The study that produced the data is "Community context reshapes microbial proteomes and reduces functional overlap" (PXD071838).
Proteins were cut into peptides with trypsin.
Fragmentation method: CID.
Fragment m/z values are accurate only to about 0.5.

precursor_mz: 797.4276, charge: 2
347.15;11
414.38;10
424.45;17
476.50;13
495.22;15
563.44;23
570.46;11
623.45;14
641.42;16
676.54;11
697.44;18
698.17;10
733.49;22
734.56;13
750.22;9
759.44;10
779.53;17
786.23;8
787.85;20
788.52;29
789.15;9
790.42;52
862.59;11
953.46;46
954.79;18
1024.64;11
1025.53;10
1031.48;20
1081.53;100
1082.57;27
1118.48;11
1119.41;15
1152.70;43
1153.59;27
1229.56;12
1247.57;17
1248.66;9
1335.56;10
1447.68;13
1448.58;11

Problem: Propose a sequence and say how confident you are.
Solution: VTAGIAGAYGGLSESLK
Confidence: very strong, 99%
Competing matches: nothing close

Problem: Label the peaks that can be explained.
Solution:
347.15	y3
476.50	y4
563.44	y5
676.54	y6
733.49	y7
790.42	y8
953.46	y9
1024.64	y10
1081.53	y11
1152.70	y12
697.44	y15++
570.46	b7
641.42	b8
1031.48	b12
1118.48	b13
1247.57	b14
1447.68	b16
424.45	b5-H2O
495.22	b6-H2O
623.45	b8-H2O
1229.56	b14-H2O
414.38	a5
788.52	prec-H2O++
734.56	y7 M+1
1082.57	y11 M+1
1153.59	y12 M+1
1248.66	b14 M+1
1448.58	b16 M+1

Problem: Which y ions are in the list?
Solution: y3, y4, y5, y6, y7, y8, y9, y10, y11, y12 and y15.

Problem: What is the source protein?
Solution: Beta-glucosidase (SAMN02745229_00733, A0A1M5U735, Butyrivibrio fibrisolvens), residues 500 to 516.

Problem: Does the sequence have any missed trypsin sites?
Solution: No missed sites.